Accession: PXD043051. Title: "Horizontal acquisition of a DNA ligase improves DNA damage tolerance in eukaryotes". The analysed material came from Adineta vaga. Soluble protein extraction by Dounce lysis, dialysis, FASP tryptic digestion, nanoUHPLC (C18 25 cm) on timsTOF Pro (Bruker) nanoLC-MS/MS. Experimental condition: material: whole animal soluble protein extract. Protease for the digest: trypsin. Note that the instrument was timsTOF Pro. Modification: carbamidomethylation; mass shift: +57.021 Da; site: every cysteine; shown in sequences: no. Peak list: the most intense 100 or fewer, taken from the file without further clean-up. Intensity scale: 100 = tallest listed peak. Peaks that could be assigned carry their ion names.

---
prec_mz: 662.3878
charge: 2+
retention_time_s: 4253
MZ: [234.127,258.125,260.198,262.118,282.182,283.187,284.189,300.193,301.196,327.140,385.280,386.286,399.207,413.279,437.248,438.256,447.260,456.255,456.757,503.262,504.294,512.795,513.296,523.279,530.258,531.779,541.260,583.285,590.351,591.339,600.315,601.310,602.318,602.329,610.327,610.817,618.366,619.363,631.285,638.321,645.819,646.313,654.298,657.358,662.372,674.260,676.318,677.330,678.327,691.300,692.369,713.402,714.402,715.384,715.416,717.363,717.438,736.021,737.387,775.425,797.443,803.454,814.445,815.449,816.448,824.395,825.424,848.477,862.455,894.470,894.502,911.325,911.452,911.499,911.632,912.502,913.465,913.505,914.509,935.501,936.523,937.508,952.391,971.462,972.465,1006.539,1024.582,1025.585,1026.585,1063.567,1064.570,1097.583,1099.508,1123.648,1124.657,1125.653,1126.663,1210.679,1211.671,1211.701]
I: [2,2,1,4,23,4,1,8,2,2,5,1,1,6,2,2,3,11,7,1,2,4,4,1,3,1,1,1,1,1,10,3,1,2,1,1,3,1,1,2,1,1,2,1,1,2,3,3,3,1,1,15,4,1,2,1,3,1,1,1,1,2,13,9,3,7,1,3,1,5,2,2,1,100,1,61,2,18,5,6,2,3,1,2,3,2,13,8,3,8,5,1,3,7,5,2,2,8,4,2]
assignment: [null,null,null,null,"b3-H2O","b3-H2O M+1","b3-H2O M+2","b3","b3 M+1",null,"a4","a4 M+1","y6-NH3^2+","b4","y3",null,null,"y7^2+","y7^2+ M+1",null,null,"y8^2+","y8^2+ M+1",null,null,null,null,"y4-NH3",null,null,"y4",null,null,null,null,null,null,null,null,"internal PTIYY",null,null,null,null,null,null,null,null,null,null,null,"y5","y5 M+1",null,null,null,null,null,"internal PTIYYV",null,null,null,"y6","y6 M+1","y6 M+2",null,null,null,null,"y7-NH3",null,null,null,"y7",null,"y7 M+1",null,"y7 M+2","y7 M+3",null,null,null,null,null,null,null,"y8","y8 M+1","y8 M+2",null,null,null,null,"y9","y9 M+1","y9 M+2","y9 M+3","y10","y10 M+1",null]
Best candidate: ISVLPTIYYVR
Estimated confidence: 0.99
Mods: none | Error: +0.9 ppm | Explained intensity: 74% | Cleavages seen: 8 of 10 | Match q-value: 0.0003 | Neutral mass: 1322.761 Da | Residues whose order the peaks leave open: Y9-R11